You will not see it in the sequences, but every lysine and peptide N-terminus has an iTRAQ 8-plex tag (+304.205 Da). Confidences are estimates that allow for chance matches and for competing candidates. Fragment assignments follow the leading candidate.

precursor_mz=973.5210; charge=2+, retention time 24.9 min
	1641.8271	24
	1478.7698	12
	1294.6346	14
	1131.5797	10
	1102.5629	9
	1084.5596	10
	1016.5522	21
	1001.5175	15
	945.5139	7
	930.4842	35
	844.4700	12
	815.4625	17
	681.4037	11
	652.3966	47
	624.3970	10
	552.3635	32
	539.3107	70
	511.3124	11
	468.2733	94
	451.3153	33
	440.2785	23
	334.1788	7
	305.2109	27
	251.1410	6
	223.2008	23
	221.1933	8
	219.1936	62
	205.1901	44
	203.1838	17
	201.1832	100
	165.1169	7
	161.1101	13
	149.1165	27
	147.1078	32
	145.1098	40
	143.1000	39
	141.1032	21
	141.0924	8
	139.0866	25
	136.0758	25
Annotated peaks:
451.3153  y1
552.3635  y2
681.4037  y3
844.4700  y4
945.5139  y5
1016.5522  y6
1131.5797  y7
1294.6346  y8
1478.7698  y10
468.2733  b1
539.3107  b2
652.3966  b3
815.4625  b4
930.4842  b5
1001.5175  b6
1102.5629  b7
1084.5596  b7-H2O
440.2785  a1
511.3124  a2
624.3970  a3
136.0758  imm Y
305.2109  cleaved tag
Putative IDs:
* YALYDATYETK - 99%
Modifications: only the fixed ones
Theoretical neutral mass: 1945.0294 Da
Error: -1.0 ppm
Bonds covered: 10 of 10
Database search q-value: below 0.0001
Residues the ladder does not order: none

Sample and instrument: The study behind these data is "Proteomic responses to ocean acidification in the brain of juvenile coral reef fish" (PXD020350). Species sampled: Acanthochromis polyacanthus. Sample conditions: material: whole brain; time: juvenile, 5 weeks old; extract: protein, tryptic peptides, SCX fractionated; mixed channels: control and elevated CO2 (short-term, long-term, inter-generational) for sensitive and tolerant parental phenotypes. Proteins were subjected to digestion with trypsin. Recorded on Q Exactive HF.